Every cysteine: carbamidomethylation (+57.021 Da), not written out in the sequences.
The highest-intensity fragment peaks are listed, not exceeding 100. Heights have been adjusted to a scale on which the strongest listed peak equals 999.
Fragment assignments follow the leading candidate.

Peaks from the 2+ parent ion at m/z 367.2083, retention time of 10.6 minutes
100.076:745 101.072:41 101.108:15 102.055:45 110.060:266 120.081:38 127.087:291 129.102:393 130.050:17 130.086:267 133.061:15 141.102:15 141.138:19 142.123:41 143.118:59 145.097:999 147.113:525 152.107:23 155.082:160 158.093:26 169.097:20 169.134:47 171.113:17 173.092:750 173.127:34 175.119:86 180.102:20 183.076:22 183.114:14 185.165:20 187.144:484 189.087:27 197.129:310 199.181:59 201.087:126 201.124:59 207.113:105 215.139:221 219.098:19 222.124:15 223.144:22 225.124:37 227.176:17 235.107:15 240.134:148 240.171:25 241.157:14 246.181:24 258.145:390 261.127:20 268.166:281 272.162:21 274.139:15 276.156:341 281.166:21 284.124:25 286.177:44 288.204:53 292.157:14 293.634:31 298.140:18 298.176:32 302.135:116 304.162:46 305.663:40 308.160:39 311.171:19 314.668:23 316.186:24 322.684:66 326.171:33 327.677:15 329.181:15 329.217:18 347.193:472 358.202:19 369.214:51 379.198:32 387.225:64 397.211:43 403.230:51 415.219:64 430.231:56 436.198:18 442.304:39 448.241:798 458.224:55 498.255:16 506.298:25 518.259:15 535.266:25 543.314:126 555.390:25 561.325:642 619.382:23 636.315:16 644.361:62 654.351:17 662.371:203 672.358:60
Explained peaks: 147.11 y1 | 276.16 y2 | 347.19 y3 | 448.24 y4 | 561.33 y5 | 281.17 y5^2 | 662.37 y6 | 173.09 b2 | 286.18 b3 | 387.23 b4 | 129.10 y1-H2O | 130.09 y1-NH3 | 258.15 y2-H2O | 329.18 y3-H2O | 430.23 y4-H2O | 543.31 y5-H2O | 272.16 y5-H2O^2 | 644.36 y6-H2O | 322.68 y6-H2O^2 | 155.08 b2-H2O | 268.17 b3-H2O | 369.21 b4-H2O | 145.10 a2 | 358.20 precursor-H2O^2 | 183.08 internal AE-H2O | 187.14 internal TL-CO | 197.13 internal TL-H2O | 201.09 internal AE | 215.14 internal TL | 284.12 internal TAE-H2O | 298.18 internal TLT-H2O | 302.14 internal TAE | 316.19 internal TLT | 415.22 internal LTAE | 101.11 K immonium | 102.06 E immonium
Proposed peptides: {"ATLTAEK": "99%"}
Mods: none
Theoretical neutral mass: 732.4018 Da
Precursor error: +0.4 ppm
Intensity explained: 72%
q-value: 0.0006
Order not fixed by the main ion series: none

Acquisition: Digest: trypsin. Fragment spectra were generated by HCD and measured on Q Exactive HF.